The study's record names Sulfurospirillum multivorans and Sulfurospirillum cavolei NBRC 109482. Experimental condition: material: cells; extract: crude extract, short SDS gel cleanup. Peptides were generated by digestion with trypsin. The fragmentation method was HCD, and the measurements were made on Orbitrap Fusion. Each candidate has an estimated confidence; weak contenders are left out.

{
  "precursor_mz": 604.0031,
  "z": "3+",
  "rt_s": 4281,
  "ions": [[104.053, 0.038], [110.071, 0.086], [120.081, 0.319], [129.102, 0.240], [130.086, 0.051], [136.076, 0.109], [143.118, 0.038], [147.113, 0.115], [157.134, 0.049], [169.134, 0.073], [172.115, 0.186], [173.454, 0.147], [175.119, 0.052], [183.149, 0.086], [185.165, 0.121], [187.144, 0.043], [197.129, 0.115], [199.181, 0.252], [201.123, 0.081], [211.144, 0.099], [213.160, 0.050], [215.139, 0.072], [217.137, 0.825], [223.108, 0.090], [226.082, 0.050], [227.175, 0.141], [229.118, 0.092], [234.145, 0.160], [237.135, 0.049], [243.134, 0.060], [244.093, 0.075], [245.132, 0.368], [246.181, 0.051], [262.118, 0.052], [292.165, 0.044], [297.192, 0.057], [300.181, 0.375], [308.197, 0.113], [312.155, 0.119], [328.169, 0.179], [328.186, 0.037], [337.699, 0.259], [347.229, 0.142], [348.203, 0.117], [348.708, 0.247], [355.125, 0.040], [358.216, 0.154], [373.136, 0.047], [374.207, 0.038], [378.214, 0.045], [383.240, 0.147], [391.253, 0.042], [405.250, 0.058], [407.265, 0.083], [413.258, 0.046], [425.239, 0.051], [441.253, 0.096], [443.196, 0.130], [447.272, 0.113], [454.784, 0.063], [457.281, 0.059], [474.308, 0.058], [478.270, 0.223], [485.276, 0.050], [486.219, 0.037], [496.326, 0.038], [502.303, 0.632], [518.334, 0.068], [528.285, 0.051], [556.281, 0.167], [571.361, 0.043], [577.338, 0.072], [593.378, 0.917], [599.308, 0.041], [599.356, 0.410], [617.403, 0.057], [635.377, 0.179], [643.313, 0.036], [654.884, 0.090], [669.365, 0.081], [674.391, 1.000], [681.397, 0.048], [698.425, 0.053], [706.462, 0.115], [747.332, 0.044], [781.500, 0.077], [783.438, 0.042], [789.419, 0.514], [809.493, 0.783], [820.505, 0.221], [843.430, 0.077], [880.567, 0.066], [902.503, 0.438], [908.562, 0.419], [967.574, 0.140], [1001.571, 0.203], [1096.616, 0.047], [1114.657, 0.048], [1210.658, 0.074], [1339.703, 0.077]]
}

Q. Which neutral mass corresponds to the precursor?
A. (m/z − 1.00728) × 3 = 1808.987 Da.

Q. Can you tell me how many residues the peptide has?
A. A total of 15 residues.

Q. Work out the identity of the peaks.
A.
147.11  y(1) +K
246.18  y(2) +V
383.24  y(3) +H
496.33  y(4) +L
593.38  y(5) +P
297.19  y(5)++
706.46  y(6) +I
820.51  y(7) +N
967.57  y(8) +F
1096.62  y(9) +E
1210.66  y(10) +N
1339.70  y(11) +E
783.44  y(13)++ +LI
245.13  b(2) +ML
358.22  b(3) +L
843.43  b(7)
129.10  y(1)-H2O
130.09  y(1)-NH3
217.14  a(2)
348.20  internal-PLH
355.13  internal-ENE-H2O
373.14  internal-ENE
447.27  internal-PLHV
486.22  internal-IENE
104.05  imm. M
110.07  imm. H
120.08  imm. F

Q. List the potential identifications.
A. MLLIENEFNIPLHVK
Certainty: 99%
Further peaks fit a co-eluting peptide: KYPLPPLVIDPVMISK [z=3] - y(2) 234.15, b(2) 292.17, y(3) 347.23, y(4) 478.27, b(4) 502.30, y(5) 577.34, b(5) 599.36, y(6) 674.39, y(7) 789.42, b(7) 809.49, y(8) 902.50, b(8) 908.56, y(9) 1001.57, y(10) 1114.66